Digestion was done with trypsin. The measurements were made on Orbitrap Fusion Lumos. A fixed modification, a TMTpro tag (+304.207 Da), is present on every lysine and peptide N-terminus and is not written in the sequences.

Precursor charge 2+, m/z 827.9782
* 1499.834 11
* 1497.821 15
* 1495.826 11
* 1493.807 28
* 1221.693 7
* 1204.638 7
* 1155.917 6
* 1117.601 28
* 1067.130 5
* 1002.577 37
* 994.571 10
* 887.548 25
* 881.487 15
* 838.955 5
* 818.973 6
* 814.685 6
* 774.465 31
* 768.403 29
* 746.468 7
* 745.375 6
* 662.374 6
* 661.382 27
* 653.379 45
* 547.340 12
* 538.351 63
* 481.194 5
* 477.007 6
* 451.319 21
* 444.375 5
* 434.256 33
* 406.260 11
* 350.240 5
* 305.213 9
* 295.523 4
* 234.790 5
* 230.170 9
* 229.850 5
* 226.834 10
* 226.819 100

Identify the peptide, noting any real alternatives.
ELNLIDN[Deamidated]SK
Confidence: confident
Runners-up: none

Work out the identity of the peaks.
mz,ion
538.35,y2
653.38,y3
1002.58,b6
434.26,b1
774.47,b4
768.40,y4
1117.60,b7
661.38,b3
887.55,b5
451.32,y1
881.49,y5
547.34,b2
406.26,a1
994.57,y6
305.21,whole tag
746.47,a4
1221.69,y8
1204.64,b8
818.97,precursor-18^2

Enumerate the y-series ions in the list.
y1, y2, y3, y4, y5, y6 and y8.

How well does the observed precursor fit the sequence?
By calculation the m/z is 827.9790, which means an error of -1.0 ppm.

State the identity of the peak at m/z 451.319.
The peak at m/z 451.319 is y1: the last residue (K), charge 1+.